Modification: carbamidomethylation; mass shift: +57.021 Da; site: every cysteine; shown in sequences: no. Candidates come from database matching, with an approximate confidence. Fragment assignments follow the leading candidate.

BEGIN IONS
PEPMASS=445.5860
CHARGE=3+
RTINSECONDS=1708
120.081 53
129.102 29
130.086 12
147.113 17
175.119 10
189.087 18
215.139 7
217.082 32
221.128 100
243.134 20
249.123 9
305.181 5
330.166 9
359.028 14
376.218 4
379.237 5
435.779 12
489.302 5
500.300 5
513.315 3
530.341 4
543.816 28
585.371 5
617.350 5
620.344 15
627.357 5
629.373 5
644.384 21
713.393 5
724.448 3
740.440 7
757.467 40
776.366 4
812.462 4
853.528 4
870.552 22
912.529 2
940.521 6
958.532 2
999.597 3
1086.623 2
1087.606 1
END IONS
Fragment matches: 147.11 -> y1, 530.34 -> y4, 644.38 -> y5, 757.47 -> y6, 379.24 -> y6 2+, 870.55 -> y7, 435.78 -> y7 2+, 999.60 -> y8, 500.30 -> y8 2+, 1086.62 -> y9, 543.82 -> y9 2+, 617.35 -> y10 2+, 249.12 -> b2, 129.10 -> y1-H2O, 130.09 -> y1-NH3, 513.32 -> y4-NH3, 627.36 -> y5-NH3, 740.44 -> y6-NH3, 853.53 -> y7-NH3, 221.13 -> a2, 189.09 -> internal SE-CO, 215.14 -> internal EI-CO, 217.08 -> internal SE, 243.13 -> internal EI, 330.17 -> internal SEI, 120.08 -> imm F
Leading candidate: TFSEILNRVQK (0.99)
PTMs: none | Chemical formula: C59H99N17O18 | Cleavages seen: 8 of 10 | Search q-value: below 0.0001 | Source protein: Cytoplasmic dynein 1 heavy chain 1 (DYNC1H1, Q14204)

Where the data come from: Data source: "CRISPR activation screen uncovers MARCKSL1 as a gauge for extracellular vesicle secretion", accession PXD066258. The sample originates from Homo sapiens. The study asks how cells balance plasma membrane budding and late endosome fusion in extracellular vesicle release, following up a CRISPRa screen that identified MARCKSL1 as a regulator of CD63 surface display. These runs are gel bands from TurboID proximity biotinylation pull-downs used to find MARCKSL1 interaction partners in human cells. TurboID streptavidin pull-down gel bands; reduction, alkylation, in-gel trypsin digestion. The sample was digested using trypsin. Dissociation method: HCD.